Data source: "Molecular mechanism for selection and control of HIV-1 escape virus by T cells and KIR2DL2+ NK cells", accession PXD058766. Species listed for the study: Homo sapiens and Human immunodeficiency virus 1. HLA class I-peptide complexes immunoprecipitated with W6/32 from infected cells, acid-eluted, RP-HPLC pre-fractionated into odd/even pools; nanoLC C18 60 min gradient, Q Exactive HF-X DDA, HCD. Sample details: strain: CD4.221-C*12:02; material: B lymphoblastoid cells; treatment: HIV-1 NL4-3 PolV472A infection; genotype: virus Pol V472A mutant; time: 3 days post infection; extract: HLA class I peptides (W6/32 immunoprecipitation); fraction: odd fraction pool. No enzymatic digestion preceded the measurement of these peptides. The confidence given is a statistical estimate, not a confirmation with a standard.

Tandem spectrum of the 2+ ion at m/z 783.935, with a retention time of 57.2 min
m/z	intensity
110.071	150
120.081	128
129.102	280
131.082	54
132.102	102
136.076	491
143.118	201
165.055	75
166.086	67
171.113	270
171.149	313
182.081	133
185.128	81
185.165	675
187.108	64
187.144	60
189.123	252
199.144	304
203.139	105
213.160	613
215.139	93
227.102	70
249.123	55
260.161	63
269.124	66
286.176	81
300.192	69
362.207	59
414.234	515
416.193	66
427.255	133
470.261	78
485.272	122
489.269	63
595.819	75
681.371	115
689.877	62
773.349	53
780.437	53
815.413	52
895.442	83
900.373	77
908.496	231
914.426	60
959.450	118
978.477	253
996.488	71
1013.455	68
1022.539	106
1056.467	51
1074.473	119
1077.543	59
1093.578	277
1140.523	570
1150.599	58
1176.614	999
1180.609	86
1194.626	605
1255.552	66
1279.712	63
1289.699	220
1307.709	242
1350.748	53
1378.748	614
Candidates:
1. VVYYRVQNATLAVA (very strong, 99%)
Modifications: none | Elemental formula: C72H115N19O20 | Calculated mass: 1565.8566 Da | Share of listed intensity explained: 50% | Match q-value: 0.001 | Source protein: Stomatin (STOM, P27105) | Protein positions: 121-134 | Protein's organism: Homo sapiens
Labelled peaks: 136.08 -> imm. Y; 171.11 -> y2-H2O; 171.15 -> a2; 185.13 -> internal-LA; 187.14 -> internal-TL-CO; 189.12 -> y2; 199.14 -> b2; 215.14 -> internal-TL; 260.16 -> y3; 286.18 -> internal-ATL; 362.21 -> b3; 681.37 -> b5; 689.88 -> b12²⁺; 780.44 -> b6; 908.50 -> b7; 1022.54 -> b8; 1093.58 -> b9; 1176.61 -> b10-H2O; 1194.63 -> b10; 1279.71 -> a11; 1289.70 -> b11-H2O; 1307.71 -> b11; 1350.75 -> a12; 1378.75 -> b12